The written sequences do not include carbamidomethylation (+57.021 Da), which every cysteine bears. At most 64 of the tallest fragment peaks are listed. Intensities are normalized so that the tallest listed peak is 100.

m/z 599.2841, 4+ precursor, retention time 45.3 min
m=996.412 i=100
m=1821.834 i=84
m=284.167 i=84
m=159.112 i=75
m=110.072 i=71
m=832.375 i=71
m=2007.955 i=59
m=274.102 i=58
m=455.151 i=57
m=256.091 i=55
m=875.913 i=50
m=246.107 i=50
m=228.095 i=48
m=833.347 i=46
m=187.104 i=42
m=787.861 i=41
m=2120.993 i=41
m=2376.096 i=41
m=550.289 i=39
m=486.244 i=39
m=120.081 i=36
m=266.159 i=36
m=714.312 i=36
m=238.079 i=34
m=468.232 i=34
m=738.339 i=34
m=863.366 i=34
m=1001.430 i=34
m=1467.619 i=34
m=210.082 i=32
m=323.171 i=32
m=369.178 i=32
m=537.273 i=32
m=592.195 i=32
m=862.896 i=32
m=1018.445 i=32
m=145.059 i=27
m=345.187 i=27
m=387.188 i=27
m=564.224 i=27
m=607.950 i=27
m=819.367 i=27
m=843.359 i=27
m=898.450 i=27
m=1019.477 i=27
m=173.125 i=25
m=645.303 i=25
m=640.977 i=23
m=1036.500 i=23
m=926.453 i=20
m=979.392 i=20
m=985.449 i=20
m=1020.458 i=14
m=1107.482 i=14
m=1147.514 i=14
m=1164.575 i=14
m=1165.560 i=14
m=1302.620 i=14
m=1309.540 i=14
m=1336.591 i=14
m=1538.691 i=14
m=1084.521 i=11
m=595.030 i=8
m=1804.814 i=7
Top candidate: DGTISVASAFSGHQQAVHDSDHK [probable, 90%]
Theoretical neutral mass: 2393.0996 Da
Precursor error: +3.2 ppm
Explained intensity: 45%
From protein: Guanosine deaminase (GSDA, Q94BU8)
Organism: Arabidopsis thaliana
Labelled peaks:
110.072	imm H
120.081	imm F
145.059	a2+
246.107	a3+
256.091	b3-H2O+
274.102	b3+
284.167	y2+
369.178	b4-H2O+
387.188	b4+
455.151	internal HDSD
595.030	precursor-NH3++++
607.950	y17+++
640.977	y18+++
714.312	y13-H2O++
787.861	y14-H2O++
819.367	y7-H2O+
832.375	y15++
875.913	y16++
1036.500	b11+
1147.514	y10-NH3+
1804.814	y17-NH3+
1821.834	y17+
2007.955	y19+
2120.993	y20+

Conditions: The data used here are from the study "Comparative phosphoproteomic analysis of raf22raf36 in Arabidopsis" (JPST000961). Sample: Arabidopsis thaliana. The study examines how the Raf-like kinases Raf36 and Raf22, which act downstream of SnRK2 kinases, shape abscisic acid (ABA) signalling in Arabidopsis. Phosphoproteomes of wild-type and raf22raf36-1 double mutant plants were compared to find proteins phosphorylated downstream of these kinases. Enzymatic digestion was performed using trypsin. The instrument in this experiment was TripleTOF 5600.